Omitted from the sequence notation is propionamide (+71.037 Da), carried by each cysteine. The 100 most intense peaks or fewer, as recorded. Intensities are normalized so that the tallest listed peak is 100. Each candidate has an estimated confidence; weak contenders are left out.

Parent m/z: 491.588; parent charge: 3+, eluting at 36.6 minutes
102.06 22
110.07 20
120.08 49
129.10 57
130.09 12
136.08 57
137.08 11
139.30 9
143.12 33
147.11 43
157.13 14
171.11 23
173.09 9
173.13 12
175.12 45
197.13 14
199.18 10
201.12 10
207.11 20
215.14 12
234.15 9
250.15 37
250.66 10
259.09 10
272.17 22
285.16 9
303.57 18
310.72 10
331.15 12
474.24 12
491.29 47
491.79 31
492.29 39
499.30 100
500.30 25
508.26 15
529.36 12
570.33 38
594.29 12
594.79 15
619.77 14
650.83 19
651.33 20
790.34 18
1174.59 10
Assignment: TGLQNM[+15.9949]ELAPVQR, probability 90%
Formula: C61H105N19O21S
Monoisotopic mass: 1471.7453 Da
Protein match: LLGL scribble cell polarity complex component 2 (LLGL2, A0AAA9SWS7)
Location: 773-785
Organism: Bos taurus
Fragment annotation: immonium E (102.06), y1 (175.12), y4++ (250.15), y4++ iso1 (250.66), y4 (499.30), y4 iso1 (500.30), y5 (570.33), b7 (790.34)

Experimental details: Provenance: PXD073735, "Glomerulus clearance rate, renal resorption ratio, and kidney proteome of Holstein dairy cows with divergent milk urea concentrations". Source organism: Bos taurus. Recorded for this sample: strain: German Holstein; material: kidney cortex and medulla; medium: total mixed ration, 15% crude protein. The digesting enzyme was trypsin. The instrument in this experiment was Q Exactive HF.